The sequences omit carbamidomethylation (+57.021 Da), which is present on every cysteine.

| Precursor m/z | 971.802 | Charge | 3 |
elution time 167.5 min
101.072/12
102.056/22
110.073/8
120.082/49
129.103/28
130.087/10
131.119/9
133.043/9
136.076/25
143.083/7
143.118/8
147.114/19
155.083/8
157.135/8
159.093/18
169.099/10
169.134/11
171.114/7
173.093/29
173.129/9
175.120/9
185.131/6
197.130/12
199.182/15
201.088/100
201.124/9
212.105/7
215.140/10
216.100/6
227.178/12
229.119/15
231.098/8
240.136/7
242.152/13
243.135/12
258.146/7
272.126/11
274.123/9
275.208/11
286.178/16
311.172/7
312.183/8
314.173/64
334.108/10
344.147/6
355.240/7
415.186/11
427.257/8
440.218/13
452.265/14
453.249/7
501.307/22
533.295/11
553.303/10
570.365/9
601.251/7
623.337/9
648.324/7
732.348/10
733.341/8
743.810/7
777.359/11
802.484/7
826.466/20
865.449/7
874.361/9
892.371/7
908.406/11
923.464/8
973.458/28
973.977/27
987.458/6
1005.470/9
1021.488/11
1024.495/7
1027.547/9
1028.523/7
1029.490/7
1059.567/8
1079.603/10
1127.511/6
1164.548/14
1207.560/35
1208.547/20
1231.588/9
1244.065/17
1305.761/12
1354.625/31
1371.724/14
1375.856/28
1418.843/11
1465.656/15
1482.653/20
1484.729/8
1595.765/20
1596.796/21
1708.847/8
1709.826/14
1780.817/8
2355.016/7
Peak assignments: 201.088 [b2]; 314.173 [b3]; 120.082 [immonium F]; 1207.560 [y10]; 1354.625 [y11]; 173.093 [a2]; 129.103 [y1-H2O]; 102.056 [immonium E]; 1595.765 [y13]; 147.114 [y1]; 1244.065 [y21++]; 286.178 [a3]; 1465.656 [y12-NH3]; 101.072 [immonium Q]; 533.295 [y4]; 275.208 [y2]; 777.359 [y6]; 1021.488 [y8]; 908.406 [y7]; 130.087 [y1-NH3]; 133.043 [immonium C(cam)]; 427.257 [b4]; 733.341 [y12-NH3++]; 1708.847 [y14]; 258.146 [y4-H2O++]; 648.324 [y5]
Leading candidate: AEILCTDTETALIQFGELMEDEEKK
Confidence: very strong, 99%
PTMs: only the fixed ones | Backbone bonds with an ion: 14 of 24 | Protein: Hsp70 family ATPase (SSQ1, A0A1D8PRH1) | Precursor neutral mass: 2912.384 Da

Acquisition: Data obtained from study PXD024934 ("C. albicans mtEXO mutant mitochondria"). The sample derives from Candida albicans. Experimental condition: material: isolated mitochondria; extract: FASP trypsin digest. Enzymatic digestion was performed using trypsin. Instrument: LTQ Orbitrap Elite, HCD.